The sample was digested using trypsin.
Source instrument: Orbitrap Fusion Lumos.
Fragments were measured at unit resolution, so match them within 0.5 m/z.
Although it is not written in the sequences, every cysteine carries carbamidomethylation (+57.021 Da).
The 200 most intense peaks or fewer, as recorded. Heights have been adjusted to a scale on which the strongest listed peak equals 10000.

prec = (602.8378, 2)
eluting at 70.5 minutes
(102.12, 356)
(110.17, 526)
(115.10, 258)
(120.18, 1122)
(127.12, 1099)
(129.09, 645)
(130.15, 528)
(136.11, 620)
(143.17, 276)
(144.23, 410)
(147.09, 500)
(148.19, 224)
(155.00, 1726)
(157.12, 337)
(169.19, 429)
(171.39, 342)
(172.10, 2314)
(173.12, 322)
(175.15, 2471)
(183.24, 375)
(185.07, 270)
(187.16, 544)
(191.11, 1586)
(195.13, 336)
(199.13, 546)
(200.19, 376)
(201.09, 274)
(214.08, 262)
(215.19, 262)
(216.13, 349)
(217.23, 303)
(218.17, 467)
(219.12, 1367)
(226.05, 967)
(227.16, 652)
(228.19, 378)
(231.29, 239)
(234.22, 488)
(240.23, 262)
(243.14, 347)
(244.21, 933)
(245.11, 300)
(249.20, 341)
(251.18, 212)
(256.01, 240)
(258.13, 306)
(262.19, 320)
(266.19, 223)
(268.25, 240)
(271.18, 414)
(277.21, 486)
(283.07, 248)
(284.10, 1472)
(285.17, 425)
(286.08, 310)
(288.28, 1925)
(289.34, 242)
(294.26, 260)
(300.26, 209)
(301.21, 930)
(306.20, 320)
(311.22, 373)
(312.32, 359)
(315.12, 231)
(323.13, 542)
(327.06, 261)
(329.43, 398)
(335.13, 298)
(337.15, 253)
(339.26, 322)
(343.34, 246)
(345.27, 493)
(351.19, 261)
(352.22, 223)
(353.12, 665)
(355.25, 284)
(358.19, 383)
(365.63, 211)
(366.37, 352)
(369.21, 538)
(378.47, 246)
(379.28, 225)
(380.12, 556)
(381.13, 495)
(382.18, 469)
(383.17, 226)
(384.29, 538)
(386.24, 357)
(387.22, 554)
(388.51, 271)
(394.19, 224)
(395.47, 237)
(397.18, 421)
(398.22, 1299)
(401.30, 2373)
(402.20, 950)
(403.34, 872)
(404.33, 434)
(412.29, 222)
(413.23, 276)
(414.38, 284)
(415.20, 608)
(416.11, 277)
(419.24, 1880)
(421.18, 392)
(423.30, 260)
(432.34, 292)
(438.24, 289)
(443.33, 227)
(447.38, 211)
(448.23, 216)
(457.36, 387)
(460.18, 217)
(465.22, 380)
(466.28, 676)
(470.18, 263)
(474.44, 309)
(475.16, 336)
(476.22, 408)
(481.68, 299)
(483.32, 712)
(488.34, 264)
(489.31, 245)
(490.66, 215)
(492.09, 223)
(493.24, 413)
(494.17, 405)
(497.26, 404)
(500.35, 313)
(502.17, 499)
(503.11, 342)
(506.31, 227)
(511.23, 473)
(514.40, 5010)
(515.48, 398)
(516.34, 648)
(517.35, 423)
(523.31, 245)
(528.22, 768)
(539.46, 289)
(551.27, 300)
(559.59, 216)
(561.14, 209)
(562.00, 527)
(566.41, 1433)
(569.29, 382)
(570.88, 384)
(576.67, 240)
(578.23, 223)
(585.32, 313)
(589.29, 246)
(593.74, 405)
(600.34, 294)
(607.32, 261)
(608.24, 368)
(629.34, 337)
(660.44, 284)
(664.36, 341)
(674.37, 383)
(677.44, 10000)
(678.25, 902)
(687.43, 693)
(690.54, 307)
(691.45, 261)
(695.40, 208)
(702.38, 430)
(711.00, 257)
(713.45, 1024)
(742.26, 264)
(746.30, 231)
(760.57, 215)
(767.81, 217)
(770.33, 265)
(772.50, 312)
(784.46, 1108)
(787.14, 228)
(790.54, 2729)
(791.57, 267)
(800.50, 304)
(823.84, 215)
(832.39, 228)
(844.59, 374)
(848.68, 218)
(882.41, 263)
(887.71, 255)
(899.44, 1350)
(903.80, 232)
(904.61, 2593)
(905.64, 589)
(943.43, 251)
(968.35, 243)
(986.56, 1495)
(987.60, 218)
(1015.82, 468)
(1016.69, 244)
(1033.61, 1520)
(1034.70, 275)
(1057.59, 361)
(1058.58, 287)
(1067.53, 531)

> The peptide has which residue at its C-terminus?
Arginine [R].

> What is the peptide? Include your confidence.
GNENIYLLLR (99%)

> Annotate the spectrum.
{"175.15": "y1", "288.28": "y2", "401.30": "y3", "514.40": "y4", "677.44": "y5", "790.54": "y6", "904.61": "y7", "1033.61": "y8", "172.10": "b2", "301.21": "b3", "415.20": "b4", "528.22": "b5", "155.00": "b2-17", "284.10": "b3-17", "397.18": "b4-18", "398.22": "b4-17", "511.23": "b5-17", "899.44": "b8-18", "136.11": "immonium Y", "515.48": "y4 M+1", "678.25": "y5 M+1", "791.57": "y6 M+1", "905.64": "y7 M+1", "1034.70": "y8 M+1"}